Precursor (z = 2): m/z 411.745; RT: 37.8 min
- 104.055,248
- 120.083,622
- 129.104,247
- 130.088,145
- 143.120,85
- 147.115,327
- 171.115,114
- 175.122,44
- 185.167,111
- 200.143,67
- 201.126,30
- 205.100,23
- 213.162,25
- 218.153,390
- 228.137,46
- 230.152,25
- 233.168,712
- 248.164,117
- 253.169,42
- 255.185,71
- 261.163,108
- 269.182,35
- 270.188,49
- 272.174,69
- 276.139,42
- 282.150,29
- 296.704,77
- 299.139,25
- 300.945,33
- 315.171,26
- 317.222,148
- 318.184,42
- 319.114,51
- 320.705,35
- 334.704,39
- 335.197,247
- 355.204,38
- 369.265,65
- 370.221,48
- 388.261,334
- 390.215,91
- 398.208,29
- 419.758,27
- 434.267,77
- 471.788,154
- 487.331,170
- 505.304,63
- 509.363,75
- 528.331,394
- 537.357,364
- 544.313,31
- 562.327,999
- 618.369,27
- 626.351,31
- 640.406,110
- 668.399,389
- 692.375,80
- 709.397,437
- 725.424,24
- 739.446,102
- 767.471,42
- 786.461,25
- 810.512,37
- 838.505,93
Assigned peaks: 147.115: y1 | 248.164: y2 | 335.197: y3 | 434.267: y4 | 505.304: y5 | 562.327: y6 | 709.397: y7 | 355.204: y7^2+ | 261.163: b2 | 318.184: b3 | 129.104: y1-H2O | 130.088: y1-NH3 | 230.152: y2-H2O | 544.313: y6-H2O | 692.375: y7-NH3 | 233.168: a2 | 143.120: int. AV-CO | 171.115: int. AV | 205.100: int. FG | 228.137: int. GAV | 276.139: int. FGA | 315.171: int. GAVS | 120.083: immonium F
Call: LFGAVSTK, probability 0.99
Calculated monoisotopic mass: 821.4647 Da
Backbone bonds with an ion: 7 of 7

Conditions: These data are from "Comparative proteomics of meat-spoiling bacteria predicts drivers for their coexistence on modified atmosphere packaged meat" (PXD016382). Sample conditions: material: bacterial cells; medium: meat simulation medium; time: exponential growth phase. Protease used: trypsin. Fragmentation: HCD; instrument: Q Exactive HF-X.